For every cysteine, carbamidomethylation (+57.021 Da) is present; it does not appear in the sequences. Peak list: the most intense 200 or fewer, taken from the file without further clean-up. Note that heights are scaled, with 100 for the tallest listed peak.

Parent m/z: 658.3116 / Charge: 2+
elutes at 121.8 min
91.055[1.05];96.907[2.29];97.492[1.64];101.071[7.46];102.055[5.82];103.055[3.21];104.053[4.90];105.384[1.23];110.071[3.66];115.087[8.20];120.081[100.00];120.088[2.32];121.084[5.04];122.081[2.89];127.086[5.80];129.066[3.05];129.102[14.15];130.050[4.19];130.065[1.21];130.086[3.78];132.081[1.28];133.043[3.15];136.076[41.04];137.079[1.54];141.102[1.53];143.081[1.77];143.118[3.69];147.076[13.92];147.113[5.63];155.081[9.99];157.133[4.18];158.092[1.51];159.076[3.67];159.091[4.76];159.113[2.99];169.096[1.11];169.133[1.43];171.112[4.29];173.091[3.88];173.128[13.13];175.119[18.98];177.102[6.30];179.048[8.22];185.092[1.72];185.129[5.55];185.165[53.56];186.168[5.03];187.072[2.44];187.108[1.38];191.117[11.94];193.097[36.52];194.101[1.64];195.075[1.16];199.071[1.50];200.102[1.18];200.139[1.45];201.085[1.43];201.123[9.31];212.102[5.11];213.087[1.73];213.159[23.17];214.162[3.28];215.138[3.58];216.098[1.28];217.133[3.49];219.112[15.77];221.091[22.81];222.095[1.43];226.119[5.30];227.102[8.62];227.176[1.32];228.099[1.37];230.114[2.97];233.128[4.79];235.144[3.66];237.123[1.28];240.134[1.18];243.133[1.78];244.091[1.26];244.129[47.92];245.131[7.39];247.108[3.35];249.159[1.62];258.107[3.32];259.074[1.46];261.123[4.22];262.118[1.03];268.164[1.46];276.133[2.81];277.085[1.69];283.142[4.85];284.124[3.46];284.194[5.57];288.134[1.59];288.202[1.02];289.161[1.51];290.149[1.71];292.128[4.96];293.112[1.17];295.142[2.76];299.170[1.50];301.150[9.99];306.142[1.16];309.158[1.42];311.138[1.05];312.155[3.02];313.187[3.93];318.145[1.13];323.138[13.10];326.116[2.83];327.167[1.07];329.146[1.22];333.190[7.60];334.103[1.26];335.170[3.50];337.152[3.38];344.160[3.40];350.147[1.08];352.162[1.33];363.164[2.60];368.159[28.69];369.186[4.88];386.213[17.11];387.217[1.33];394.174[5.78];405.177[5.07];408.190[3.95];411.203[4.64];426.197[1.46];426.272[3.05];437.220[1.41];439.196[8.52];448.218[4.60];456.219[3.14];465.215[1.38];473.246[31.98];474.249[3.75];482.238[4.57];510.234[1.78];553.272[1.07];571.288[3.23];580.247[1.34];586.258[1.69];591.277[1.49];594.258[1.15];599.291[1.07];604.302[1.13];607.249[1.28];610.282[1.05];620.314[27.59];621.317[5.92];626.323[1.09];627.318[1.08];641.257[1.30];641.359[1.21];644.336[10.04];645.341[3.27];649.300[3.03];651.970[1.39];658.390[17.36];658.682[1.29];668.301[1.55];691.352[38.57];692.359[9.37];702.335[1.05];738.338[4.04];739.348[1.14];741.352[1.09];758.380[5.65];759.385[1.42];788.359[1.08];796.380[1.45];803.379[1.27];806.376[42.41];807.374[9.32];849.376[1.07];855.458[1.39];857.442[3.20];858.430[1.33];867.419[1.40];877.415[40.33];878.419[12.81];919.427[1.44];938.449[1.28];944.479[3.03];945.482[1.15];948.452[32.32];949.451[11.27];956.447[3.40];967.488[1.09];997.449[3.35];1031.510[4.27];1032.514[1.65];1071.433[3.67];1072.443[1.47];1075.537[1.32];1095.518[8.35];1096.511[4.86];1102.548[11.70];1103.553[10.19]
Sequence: GYFAADAFSPNR
Match confidence: 0.90
Alternative assignments: none
Precursor error: +7.1 ppm; Cleavages seen: 10 of 11; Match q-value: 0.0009; Measured neutral mass: 1314.609 Da; Peptide ends: one end was not made by the enzyme
Annotated peaks:
115.087  internal AA-CO
120.081  imm(F)
121.084  imm(F) 13C
136.076  imm(Y)
137.079  imm(Y) 13C
143.081  internal AA
158.092  y1-NH3
159.076  internal AD-CO
175.119  y1
185.092  internal SP
187.072  internal AD
191.117  internal FA-CO
193.097  a2
194.101  a2 13C
212.102  internal PN
219.112  internal FA
221.091  b2
222.095  b2 13C
258.107  internal AAD
283.142  internal YF-CO
288.134  internal AFS-H2O
289.161  y2
290.149  internal FAA
306.142  internal AFS
311.138  internal YF
329.146  internal AADA
350.147  b3-H2O
368.159  b3
369.186  y3-NH3
386.213  y3
387.217  y3 13C
405.177  internal FAAD
411.203  a4
439.196  b4
456.219  y4-NH3
473.246  y4
474.249  y4 13C
482.238  a5
510.234  b5
607.249  b6-H2O
620.314  y5
621.317  y5 13C
649.300  precursor-H2O²⁺
691.352  y6
692.359  y6 13C
788.359  y7-H2O
806.376  y7
807.374  y7 13C
877.415  y8
878.419  y8 13C
948.452  y9
949.451  y9 13C
1095.518  y10

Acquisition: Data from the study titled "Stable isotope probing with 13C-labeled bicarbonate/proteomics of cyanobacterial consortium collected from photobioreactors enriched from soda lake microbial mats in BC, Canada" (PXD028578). Stable isotope probing with 13C-bicarbonate combined with metaproteomics was used to follow carbon transfer from the cyanobacterium Candidatus Phormidium alkaliphilum to heterotrophic members of an alkaliphilic soda-lake consortium. Cultures from a stirred photobioreactor received 2% 13C bicarbonate under a 16:8 h light:dark cycle. Samples were taken initially and at the end of each day and night over two days. Sample conditions: organism: cyanobacterial consortium (Candidatus Phormidium alkaliphilum with heterotrophic bacteria); material: cell pellet; treatment: 13C-bicarbonate (2% 13C); setting: stirred photobioreactor, 16:8 h light:dark. Proteins were cut into peptides with trypsin. The peptide ions were fragmented by HCD; the mass spectrometer was Q Exactive.